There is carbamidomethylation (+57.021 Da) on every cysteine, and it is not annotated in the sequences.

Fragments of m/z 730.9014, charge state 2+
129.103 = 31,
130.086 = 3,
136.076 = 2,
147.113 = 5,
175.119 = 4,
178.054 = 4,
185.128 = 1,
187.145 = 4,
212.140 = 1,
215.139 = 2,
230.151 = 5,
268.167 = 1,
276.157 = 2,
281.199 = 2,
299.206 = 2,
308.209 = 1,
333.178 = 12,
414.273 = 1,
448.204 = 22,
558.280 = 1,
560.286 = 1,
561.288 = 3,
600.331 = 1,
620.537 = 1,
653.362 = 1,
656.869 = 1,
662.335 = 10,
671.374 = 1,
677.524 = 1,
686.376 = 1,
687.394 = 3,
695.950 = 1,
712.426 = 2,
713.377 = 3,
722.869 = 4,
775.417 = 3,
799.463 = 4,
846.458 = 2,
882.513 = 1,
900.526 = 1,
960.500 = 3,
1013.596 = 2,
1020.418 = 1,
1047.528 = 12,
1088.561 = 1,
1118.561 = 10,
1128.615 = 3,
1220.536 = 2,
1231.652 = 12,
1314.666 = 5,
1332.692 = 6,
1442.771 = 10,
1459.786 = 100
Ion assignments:
147.113  y1 +K
276.157  y2 +E
333.178  y3 +G
448.204  y4 +N[Deamidated]
561.288  y5 +I
662.335  y6 +T
775.417  y7 +I
846.458  y8 +A
960.500  y9 +N
1047.528  y10 +S
1118.561  y11 +A
1231.652  y12 +I
1332.692  y13 +T
230.151  b2 +KT
414.273  b4 +IA
686.376  b7 +SNA
799.463  b8 +I
900.526  b9 +T
1013.596  b10 +I
1128.615  b11 +N[Deamidated]
1314.666  b13 +GE
129.103  y1-H2O
130.086  y1-NH3
212.140  b2-H2O
882.513  b9-H2O
185.128  IA internal
187.145  TI-CO internal
215.139  TI internal
Possible identities: {"KTIASNAITIN[Deamidated]GEK": "almost certain, 99%"}
Modified residues: deamidation on N11 | Precursor mass error: +0.0 ppm | Protein's organism: Enterobacter cloacae | Stretches of unproven order: none

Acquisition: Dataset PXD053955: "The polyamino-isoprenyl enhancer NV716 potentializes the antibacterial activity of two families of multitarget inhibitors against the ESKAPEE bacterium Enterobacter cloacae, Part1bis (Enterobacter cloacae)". The specimen is from Enterobacter cloacae. The sample: strain: ATCC 23355; material: cell lysate; extract: streptavidin enrichment of click-labelled proteins. The proteins underwent trypsin digestion. Recorded on Q Exactive Plus. Peaks come from MaxQuant's processed lists, in which most multiply charged fragments are given as 1+.